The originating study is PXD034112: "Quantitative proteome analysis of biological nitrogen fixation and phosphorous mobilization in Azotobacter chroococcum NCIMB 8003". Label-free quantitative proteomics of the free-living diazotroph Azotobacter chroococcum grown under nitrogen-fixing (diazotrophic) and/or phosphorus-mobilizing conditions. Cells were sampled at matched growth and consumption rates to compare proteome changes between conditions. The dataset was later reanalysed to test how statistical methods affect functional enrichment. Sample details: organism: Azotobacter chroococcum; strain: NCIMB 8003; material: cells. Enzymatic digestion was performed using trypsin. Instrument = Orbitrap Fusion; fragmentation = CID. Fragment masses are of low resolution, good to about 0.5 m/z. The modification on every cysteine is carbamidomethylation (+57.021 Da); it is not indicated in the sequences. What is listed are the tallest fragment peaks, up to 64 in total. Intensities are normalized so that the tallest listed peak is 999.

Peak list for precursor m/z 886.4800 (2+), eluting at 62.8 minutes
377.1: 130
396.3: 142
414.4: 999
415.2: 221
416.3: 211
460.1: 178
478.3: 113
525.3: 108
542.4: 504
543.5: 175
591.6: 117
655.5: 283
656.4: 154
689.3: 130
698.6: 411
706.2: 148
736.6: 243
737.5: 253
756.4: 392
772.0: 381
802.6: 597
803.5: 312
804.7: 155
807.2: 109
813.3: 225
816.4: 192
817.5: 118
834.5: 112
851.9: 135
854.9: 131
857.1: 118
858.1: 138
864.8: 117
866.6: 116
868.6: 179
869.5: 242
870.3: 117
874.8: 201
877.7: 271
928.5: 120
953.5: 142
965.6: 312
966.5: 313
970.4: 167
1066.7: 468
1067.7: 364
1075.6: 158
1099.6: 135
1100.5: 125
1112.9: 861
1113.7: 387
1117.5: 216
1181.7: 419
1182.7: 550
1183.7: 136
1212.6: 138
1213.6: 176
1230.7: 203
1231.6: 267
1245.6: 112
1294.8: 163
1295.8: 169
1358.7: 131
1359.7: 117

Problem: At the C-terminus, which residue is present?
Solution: Lysine, K.

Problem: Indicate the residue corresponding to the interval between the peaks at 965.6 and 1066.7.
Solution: The distance between the peaks is 101.1, which fits the residue mass of threonine (T), 101.0.

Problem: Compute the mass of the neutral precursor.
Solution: (m/z − 1.00728) × 2 = 1770.945 Da.

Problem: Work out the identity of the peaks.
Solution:
mz,ion
414.4,y4
542.4,y5
655.5,y6
802.6,y7
965.6,y8
1066.7,y9
1181.7,y10
591.6,y10²⁺
1294.8,y11
698.6,y12²⁺
377.1,b3
478.3,b4
706.2,b6
970.4,b8
1117.5,b9
1230.7,b10
1358.7,b11
396.3,y4-H2O
460.1,b4-H2O
689.3,b6-NH3
953.5,b8-NH3
1212.6,b10-H2O
1213.6,b10-NH3
877.7,p-H2O²⁺
415.2,y4 iso1
543.5,y5 iso1
656.4,y6 iso1
803.5,y7 iso1
1067.7,y9 iso1
1359.7,b11 iso1

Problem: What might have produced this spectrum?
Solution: FNDTLDTYFLKPVAK
ID confidence: almost certain, 99%

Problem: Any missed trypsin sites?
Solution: None.